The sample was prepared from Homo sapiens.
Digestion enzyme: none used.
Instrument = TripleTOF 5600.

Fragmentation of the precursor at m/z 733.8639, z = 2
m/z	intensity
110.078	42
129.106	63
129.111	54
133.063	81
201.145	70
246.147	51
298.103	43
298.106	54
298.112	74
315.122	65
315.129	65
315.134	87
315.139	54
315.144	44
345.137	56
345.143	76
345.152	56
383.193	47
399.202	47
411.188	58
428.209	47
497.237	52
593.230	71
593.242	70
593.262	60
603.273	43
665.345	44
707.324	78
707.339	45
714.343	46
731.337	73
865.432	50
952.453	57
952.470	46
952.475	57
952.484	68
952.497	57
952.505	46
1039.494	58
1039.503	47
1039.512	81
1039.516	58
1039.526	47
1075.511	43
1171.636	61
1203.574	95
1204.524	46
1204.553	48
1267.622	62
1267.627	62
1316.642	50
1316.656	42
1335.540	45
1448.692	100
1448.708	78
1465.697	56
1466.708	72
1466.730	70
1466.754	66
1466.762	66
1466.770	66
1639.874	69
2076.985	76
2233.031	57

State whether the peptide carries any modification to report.
No, none.

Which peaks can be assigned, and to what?
133.063 -> y1, 246.147 -> y2, 298.103 -> b3-NH3, 315.129 -> b3, 345.143 -> int SQE, 411.188 -> b4-NH3, 428.209 -> b4, 497.237 -> b5-H2O, 731.337 -> b7-H2O, 865.432 -> y7, 952.475 -> y8, 1039.503 -> y9, 1075.511 -> b10-NH3, 1203.574 -> b11-H2O, 1204.553 -> b11-NH3, 1267.622 -> y11, 1316.642 -> b12-H2O, 1466.708 -> precursor

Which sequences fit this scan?
#1 QADLSSFKSQELN 99%

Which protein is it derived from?
Low affinity immunoglobulin epsilon Fc receptor (FCER2, P06734), residues 117 to 129.

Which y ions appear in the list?
y1, y2, y7, y8, y9 and y11.